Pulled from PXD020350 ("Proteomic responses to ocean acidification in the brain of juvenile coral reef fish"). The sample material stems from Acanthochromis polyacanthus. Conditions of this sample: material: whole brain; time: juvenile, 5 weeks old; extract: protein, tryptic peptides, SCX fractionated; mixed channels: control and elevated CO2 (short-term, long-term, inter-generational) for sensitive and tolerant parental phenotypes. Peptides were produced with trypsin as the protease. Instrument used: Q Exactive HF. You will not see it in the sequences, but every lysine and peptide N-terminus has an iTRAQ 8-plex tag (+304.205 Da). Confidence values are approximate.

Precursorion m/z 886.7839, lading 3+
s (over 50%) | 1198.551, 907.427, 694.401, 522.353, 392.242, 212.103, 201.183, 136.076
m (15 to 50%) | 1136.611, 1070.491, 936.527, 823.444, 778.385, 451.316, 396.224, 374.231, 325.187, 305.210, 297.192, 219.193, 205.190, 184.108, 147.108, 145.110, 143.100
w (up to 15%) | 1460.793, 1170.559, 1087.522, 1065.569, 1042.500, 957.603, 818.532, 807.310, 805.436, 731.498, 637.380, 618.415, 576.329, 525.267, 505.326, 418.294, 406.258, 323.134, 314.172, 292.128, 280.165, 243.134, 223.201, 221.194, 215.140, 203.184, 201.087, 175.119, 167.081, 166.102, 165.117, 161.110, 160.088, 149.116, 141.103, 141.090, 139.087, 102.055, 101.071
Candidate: SPSSDEYQPNIAELEGDAK
Conf.: 0.99
Mods: only the fixed ones
Calculated mass: 2657.3282 Da
Precursor mass error: +0.6 ppm
Matched intensity: 67%
Cleavages seen: 14 of 18
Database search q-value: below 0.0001
Species: Acanthochromis polyacanthus
Observed mass: 2657.330 Da
Peak labels: immonium Q at 101.07, immonium E at 102.06, immonium Y at 136.08, int. PN-CO at 184.11, int. AE at 201.09, int. PN at 212.10, int. EL-CO at 215.14, int. EL at 243.13, int. YQ at 292.13, cleaved tag at 305.21, int. IAE at 314.17, int. PNI at 325.19, b1 at 392.24, int. PNIA at 396.22, y1 at 451.32, y2-NH3 at 505.33, y2 at 522.35, int. PNIAE at 525.27, b3 at 576.33, y3 at 637.38, y4 at 694.40, b5 at 778.39, y5-H2O at 805.44, y5 at 823.44, b6 at 907.43, y6 at 936.53, a7 at 1042.50, y7 at 1065.57, b7 at 1070.49, y8 at 1136.61, a8 at 1170.56, b8 at 1198.55, y11 at 1460.79